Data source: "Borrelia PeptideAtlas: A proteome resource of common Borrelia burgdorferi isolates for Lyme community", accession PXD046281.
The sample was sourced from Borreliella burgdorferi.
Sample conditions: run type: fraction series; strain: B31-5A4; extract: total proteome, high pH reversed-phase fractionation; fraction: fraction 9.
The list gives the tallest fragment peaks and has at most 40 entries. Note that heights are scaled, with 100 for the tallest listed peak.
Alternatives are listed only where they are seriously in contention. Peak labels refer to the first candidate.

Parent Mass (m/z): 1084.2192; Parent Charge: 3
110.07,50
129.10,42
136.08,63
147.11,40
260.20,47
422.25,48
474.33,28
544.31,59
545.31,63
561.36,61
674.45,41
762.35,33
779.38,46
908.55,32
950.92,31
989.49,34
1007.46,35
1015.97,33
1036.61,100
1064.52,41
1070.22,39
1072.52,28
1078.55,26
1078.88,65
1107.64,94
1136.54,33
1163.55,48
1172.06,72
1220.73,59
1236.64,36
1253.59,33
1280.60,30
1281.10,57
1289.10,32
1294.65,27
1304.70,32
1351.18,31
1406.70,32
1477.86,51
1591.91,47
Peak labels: none
ID: none found
Measured neutral mass: 3249.636 Da